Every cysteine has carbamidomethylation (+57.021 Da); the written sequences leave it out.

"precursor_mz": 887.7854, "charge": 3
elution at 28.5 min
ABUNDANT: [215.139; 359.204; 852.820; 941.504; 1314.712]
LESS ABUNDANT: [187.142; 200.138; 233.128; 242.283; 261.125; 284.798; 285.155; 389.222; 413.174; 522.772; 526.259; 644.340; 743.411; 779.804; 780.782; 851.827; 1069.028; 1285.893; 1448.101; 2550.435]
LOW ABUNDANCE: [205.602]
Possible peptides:
1) VANLQCLCPYKPYLPTVGIDPSR [90%]
Modified residues: only the fixed ones | Chemical formula: C119H189N31O34S2 | Calculated mass: 2660.3455 Da | Precursor mass error: -4.2 ppm | Bond coverage: 6 of 22 | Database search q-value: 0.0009 | Source protein: Bifunctional inhibitor/lipid-transfer protein/seed storage 2S albumin superfamily protein (ATLTP44, Q9FJ65) | Measured neutral mass: 2660.334 Da
Assignments:
359.204: y3
644.340: y6
743.411: y7
941.504: y9
1314.712: y12
285.155: b3
233.128: int. PY-CO
261.125: int. PY
389.222: int. PYK

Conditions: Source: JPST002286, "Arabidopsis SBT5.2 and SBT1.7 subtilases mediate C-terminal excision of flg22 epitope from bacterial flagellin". Conditions of this sample: organism: Arabidopsis thaliana; strain: Columbia; material: native 2D gel piece of submerged culture medium; genotype: wild type; medium: B5 liquid medium with 1% sucrose; extract: in-gel Lys-C/trypsin digest; in-gel activity: negative control spot. The sample was digested using trypsin. Fragmentation by HCD; spectra measured on Q Exactive.